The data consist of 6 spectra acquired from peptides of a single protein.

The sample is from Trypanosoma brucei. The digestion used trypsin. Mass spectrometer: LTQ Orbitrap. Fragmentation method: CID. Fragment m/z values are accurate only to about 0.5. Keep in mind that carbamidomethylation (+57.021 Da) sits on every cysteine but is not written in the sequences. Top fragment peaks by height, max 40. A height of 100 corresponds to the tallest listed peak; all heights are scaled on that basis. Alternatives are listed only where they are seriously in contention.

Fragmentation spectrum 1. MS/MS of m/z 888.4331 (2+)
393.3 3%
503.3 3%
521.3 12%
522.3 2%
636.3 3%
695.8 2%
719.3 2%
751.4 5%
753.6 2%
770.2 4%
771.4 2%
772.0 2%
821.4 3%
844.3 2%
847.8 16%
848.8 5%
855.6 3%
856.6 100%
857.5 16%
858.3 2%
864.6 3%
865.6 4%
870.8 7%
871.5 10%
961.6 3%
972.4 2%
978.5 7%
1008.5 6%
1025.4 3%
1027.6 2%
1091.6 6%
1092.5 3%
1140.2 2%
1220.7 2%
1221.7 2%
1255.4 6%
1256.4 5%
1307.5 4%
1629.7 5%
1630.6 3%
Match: FSSFSELNLDDKM[Oxidation]VK
Assignment confidence: secure, 99%
Assigned peaks: 393.3 y3, 503.3 y4-H2O, 521.3 y4, 522.3 y4 13C, 636.3 y5, 751.4 y6, 864.6 y7, 961.6 y8-NH3, 978.5 y8, 1008.5 b9-NH3, 1025.4 b9, 1091.6 y9, 1092.5 y9 13C, 1220.7 y10, 1255.4 b11, 1256.4 b11 13C, 1307.5 y11, 1629.7 b14, 1630.6 b14 13C

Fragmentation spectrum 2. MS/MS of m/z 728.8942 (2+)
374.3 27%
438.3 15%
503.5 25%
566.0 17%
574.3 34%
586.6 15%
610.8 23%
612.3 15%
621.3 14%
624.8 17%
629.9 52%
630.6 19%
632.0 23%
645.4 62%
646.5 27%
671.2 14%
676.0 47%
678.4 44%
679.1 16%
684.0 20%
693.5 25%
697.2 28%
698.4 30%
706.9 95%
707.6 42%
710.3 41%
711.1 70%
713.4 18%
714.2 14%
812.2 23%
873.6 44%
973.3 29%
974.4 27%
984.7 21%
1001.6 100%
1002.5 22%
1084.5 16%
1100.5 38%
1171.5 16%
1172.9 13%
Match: TPSAVQEVAAEAKR
Assignment confidence: secure, 99%
Assigned peaks: 374.3 y3, 438.3 b5-H2O, 503.5 y4, 574.3 y5, 586.6 y11^2, 629.9 y12^2, 645.4 y6, 646.5 y6 13C, 678.4 y13^2, 713.4 b7, 873.6 y8, 1001.6 y9, 1002.5 y9 13C, 1100.5 y10, 1171.5 y11

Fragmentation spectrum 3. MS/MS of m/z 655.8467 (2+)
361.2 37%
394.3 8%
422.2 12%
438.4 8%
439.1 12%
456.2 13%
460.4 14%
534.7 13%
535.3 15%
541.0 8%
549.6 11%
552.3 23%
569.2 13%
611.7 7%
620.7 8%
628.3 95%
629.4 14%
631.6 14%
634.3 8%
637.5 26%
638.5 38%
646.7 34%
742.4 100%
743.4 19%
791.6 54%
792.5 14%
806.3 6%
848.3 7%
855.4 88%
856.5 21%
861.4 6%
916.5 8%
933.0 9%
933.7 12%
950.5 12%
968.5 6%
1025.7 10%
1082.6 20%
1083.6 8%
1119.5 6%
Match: NNGGLLNPAVGER
Assignment confidence: secure, 99%
Assigned peaks: 361.2 y3, 438.4 b5-H2O, 439.1 b5-NH3, 456.2 b5, 460.4 y4, 552.3 b6-NH3, 569.2 b6, 628.3 y6, 629.4 y6 13C, 646.7 parent-H2O^2, 742.4 y7, 743.4 y7 13C, 855.4 y8, 856.5 y8 13C, 950.5 b10, 968.5 y9, 1025.7 y10, 1082.6 y11, 1083.6 y11 13C, 1119.5 b12-NH3

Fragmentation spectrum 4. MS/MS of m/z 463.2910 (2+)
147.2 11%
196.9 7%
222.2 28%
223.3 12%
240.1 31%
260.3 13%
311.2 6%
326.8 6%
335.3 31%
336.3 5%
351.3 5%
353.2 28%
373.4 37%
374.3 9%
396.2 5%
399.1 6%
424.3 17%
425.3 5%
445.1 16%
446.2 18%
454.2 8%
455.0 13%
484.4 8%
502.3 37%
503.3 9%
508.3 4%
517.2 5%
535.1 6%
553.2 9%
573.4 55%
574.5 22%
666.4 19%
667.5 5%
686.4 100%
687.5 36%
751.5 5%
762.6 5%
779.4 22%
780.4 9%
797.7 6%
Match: [Gln->pyro-Glu]-QKLAELLK
Assignment confidence: secure, 99%
Assigned peaks: 147.2 y1, 222.2 b2-H2O, 240.1 b2, 260.3 y2, 335.3 b3-H2O, 353.2 b3, 373.4 y3, 374.3 y3 13C, 396.2 a4, 424.3 b4, 425.3 b4 13C, 454.2 parent-H2O^2, 484.4 y4-H2O, 502.3 y4, 503.3 y4 13C, 553.2 b5, 573.4 y5, 574.5 y5 13C, 666.4 b6, 667.5 b6 13C, 686.4 y6, 687.5 y6 13C, 751.5 a7, 779.4 b7, 780.4 b7 13C, 797.7 y7-NH3

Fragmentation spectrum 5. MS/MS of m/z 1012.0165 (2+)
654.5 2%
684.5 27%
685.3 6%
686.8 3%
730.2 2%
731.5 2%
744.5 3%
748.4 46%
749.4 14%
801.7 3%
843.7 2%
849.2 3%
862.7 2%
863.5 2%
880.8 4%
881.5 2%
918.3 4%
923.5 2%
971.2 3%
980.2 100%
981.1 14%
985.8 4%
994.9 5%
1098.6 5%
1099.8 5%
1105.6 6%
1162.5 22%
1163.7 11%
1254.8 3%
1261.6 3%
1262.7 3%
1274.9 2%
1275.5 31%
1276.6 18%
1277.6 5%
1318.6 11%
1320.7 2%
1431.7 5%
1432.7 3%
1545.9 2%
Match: YVSEIIGVGGGKDPSEM[Oxidation]LR
Assignment confidence: secure, 99%
Assigned peaks: 744.5 b7-H2O, 748.4 y6, 749.4 y6 13C, 918.3 b9, 1105.6 y10, 1162.5 y11, 1163.7 y11 13C, 1261.6 y12, 1275.5 b13, 1276.6 b13 13C, 1318.6 y13

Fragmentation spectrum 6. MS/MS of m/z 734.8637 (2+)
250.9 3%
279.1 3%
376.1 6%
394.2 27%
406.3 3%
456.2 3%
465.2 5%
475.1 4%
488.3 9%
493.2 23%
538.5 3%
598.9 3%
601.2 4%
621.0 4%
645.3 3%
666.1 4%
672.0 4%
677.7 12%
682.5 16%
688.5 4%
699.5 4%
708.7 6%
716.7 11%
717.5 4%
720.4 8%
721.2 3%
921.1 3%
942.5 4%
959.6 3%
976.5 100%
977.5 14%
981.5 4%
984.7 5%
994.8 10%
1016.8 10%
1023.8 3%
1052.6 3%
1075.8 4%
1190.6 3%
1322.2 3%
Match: DYDVPFMINQVK
Assignment confidence: secure, 99%
Assigned peaks: 279.1 b2, 376.1 b3-H2O, 394.2 b3, 465.2 a4, 475.1 b4-H2O, 488.3 y4, 493.2 b4, 538.5 y9^2, 677.7 y11^2, 959.6 y8-NH3, 976.5 y8, 977.5 y8 13C, 981.5 b8, 1075.8 y9, 1190.6 y10

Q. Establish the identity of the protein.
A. Thimet oligopeptidase A, putative (Tb07.8P12.250, Q57U35).

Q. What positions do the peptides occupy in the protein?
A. TPSAVQEVAAEAKR (22-35), QKLAELLK (264-271), FSSFSELNLDDKMVK (272-286), DYDVPFMINQVK (331-342), NNGGLLNPAVGER (636-648), YVSEIIGVGGGKDPSEMLR (649-667).

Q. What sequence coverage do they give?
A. Residues covered: 81; residues in the protein: 685; coverage: 12%.